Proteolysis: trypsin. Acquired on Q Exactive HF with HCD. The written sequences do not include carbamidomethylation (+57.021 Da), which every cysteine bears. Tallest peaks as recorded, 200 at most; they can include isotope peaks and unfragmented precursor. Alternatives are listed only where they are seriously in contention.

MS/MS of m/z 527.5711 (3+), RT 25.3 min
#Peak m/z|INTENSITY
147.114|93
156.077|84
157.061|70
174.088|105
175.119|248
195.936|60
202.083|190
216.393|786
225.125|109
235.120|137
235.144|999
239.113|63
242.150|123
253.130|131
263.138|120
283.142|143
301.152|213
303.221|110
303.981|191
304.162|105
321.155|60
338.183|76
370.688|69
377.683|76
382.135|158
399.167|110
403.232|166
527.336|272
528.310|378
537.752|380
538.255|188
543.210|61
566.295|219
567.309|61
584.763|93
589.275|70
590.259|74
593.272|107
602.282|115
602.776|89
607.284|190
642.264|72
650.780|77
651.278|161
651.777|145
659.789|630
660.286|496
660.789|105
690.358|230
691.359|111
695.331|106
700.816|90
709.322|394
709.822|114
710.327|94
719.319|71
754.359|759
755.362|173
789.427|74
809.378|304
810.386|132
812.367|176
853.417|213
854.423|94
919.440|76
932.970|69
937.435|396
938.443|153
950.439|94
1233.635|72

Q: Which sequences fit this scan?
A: YVDEHQNEYVER (confidence 99%)

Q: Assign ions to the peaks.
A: 175.12 -> y1; 235.14 -> a2; 263.14 -> b2; 304.16 -> y2; 382.14 -> int(DEH); 403.23 -> y3; 537.75 -> y8++; 538.26 -> y8++ isotope; 566.30 -> y4; 593.27 -> y9-H2O++; 602.28 -> y9++; 650.78 -> y10-H2O++; 651.28 -> y10-NH3++; 651.78 -> y10-NH3++ isotope; 659.79 -> y10++; 660.29 -> y10++ isotope; 660.79 -> y10++ 2nd isotope; 695.33 -> y5; 700.82 -> y11-NH3++; 709.32 -> y11++; 709.82 -> y11++ isotope; 710.33 -> y11++ 2nd isotope; 809.38 -> y6; 810.39 -> y6 isotope; 919.44 -> y7-H2O; 937.44 -> y7; 938.44 -> y7 isotope

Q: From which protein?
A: Cytosolic non-specific dipeptidase isoform X1 (cndp2, A0AC58HXJ6), residues 10 to 21.